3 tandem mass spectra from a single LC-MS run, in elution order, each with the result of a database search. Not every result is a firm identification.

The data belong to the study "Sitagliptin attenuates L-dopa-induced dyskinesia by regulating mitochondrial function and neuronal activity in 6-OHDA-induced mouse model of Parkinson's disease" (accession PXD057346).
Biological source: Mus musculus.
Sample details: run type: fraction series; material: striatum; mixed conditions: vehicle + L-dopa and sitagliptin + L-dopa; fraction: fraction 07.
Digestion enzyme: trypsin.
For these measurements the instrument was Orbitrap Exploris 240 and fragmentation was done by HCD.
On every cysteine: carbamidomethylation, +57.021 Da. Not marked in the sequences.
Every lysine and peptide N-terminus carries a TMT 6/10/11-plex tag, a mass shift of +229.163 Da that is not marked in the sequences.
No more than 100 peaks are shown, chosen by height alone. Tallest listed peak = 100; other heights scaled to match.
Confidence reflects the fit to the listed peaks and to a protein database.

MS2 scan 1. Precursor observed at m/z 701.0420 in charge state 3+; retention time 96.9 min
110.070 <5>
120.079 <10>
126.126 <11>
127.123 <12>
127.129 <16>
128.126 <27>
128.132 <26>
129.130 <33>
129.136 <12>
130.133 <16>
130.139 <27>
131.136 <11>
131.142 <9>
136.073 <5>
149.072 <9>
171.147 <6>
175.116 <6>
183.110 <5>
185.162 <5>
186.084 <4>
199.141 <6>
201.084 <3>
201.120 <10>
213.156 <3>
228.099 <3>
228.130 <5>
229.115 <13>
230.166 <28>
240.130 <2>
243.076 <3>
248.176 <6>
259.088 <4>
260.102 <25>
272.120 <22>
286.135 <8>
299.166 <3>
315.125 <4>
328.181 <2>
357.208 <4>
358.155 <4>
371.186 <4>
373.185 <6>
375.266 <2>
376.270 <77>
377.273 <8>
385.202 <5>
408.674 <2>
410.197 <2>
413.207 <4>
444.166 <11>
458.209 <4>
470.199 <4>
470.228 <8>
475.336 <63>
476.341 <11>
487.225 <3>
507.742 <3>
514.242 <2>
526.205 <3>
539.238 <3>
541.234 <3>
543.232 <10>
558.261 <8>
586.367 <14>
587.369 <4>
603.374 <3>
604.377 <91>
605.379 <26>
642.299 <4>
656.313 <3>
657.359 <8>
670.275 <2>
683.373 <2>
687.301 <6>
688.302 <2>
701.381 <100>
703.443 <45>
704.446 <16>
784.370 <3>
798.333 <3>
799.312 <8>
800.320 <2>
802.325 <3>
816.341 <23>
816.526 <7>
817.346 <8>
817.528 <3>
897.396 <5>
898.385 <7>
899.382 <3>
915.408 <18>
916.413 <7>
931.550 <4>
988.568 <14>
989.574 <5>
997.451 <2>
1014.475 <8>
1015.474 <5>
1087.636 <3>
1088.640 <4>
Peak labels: nothing assigned
Candidates: no reliable match

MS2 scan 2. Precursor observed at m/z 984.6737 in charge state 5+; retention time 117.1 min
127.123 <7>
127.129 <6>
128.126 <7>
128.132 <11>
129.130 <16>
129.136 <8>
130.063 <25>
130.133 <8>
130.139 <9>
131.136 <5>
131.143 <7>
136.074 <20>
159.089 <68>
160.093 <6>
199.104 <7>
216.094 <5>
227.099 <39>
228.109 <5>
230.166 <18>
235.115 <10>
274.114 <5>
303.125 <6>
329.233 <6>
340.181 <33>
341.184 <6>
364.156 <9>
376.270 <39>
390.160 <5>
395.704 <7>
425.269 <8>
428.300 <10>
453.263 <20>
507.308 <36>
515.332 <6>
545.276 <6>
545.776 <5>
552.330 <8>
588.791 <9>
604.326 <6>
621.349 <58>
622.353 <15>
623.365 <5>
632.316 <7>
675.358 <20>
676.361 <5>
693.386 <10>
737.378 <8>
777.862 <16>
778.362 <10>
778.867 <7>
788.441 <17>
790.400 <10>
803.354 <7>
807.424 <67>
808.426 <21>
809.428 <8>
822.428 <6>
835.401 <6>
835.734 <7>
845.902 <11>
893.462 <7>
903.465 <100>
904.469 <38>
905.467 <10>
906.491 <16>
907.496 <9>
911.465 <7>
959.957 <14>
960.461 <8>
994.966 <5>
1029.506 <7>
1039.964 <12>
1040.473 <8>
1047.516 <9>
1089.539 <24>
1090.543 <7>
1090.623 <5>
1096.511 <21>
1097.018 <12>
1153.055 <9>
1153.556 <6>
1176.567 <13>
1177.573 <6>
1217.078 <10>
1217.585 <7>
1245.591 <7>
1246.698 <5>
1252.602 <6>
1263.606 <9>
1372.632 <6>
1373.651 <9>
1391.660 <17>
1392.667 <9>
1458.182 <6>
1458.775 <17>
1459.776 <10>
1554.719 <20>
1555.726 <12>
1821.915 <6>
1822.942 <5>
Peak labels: 376.270 y1, 507.308 y2, 621.349 y3, 807.424 y4, 906.491 y5, 1246.698 y9, 1458.775 y11, 1821.915 y14, 911.465 y14 2+, 329.233 b1, 428.300 b2, 515.332 b3, 675.358 b4, 788.441 b5, 903.465 b6, 1089.539 b7, 1176.567 b8, 1263.606 b9, 1391.660 b10, 1554.719 b11, 604.326 y3-NH3, 790.400 y4-NH3, 395.704 y4-NH3 2+, 1245.591 b9-H2O, 1373.651 b10-H2O, 199.104 int PE-CO, 216.094 int SQ, 227.099 int PE, 235.115 int PH, 274.114 int WS, 303.125 int SSQ, 340.181 int PEL, 364.156 int PHE, 390.160 int YPE, 453.263 int PELL, 552.330 int PELLV, 623.365 int PELLVA, 136.074 imm Y, 159.089 imm W, 230.166 tag ion, 127.123 reporter, 127.129 reporter, 128.126 reporter, 128.132 reporter, 129.130 reporter, 129.136 reporter, 130.133 reporter, 130.139 reporter, 131.136 reporter, 131.143 reporter, 160.093 imm W M+1, 341.184 int PEL M+1, 622.353 y3 M+1, 676.361 b4 M+1, 808.426 y4 M+1, 809.428 y4 M+2, 904.469 b6 M+1, 905.467 b6 M+2, 907.496 y5 M+1, 1090.543 b7 M+1, 1177.573 b8 M+1, 1392.667 b10 M+1, 1459.776 y11 M+1, 1555.726 b11 M+1
Candidates:
  VVSCLDWSSQYPELLVASYNNNEEAPHEPDGVALVWNMK (prob. 0.99)
Intensity explained: 76%
Protein match: Cytoplasmic dynein 1 intermediate chain 2 (Dync1i2, O88487)

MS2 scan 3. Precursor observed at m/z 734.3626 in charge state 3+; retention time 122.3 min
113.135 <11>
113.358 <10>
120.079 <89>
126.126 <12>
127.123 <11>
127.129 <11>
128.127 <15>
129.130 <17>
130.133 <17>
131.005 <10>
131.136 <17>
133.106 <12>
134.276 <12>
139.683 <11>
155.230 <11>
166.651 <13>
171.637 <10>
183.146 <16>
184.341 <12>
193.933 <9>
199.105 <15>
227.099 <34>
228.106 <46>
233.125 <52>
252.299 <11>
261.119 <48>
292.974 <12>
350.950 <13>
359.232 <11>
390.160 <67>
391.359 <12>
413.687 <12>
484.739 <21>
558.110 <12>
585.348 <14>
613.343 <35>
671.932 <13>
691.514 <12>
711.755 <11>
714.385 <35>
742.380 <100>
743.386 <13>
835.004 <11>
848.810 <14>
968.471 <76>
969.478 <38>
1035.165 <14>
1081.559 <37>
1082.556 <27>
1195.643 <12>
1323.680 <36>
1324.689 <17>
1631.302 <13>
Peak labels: nothing assigned
Candidates: unidentified